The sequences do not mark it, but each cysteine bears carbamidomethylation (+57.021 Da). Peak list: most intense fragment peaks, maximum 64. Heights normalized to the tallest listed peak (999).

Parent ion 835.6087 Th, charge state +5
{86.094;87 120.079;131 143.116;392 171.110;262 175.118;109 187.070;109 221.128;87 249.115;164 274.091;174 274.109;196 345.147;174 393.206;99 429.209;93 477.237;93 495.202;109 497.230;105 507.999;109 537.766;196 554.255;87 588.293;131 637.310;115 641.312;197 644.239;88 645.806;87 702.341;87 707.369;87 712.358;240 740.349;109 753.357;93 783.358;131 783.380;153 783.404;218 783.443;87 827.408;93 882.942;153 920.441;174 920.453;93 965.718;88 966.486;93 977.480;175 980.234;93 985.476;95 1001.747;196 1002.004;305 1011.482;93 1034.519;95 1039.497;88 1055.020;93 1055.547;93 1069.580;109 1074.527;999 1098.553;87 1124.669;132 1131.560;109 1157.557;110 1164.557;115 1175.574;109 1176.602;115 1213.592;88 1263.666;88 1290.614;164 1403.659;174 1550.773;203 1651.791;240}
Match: VASGEAGGITQHIGAYHVETENGMITFLDTPGHAAFTSMR - fairly confident
Modifications: none
Formula: C181H277N51O59S2
Precursor mass error: +9.3 ppm
Explained intensity: 52%
Protein: Translation initiation factor IF-2 (infB, P0A706)
Position in protein: 416-455
Neutral mass: 4173.007 Da
Order not fixed by the main ion series: V1-A2, S3-M24, F36-M39
Identified fragments: Imm-L/I (86.094) | Imm-F (120.079) | a2 (143.116) | b2 (171.110) | y1 (175.118) | int. GE (187.070) | int. TFLD (477.237) | b6-18 (497.230) | y10^2+ (537.766) | b7-18 (554.255) | y11^2+ (588.293) | y5 (641.312) | y12^2+ (645.806) | y13^2+ (702.341) | y6 (712.358) | y7 (783.380) | y16^2+ (882.942) | y8 (920.441) | y9 (977.480) | y10 (1074.527) | y11-18 (1157.557) | y11 (1175.574) | y12 (1290.614) | y13 (1403.659) | y14 (1550.773) | y15 (1651.791)

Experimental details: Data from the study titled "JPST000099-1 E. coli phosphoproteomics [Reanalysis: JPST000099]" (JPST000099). Sample origin: Escherichia coli. The sample was digested using trypsin. MS instrument: TripleTOF 5600.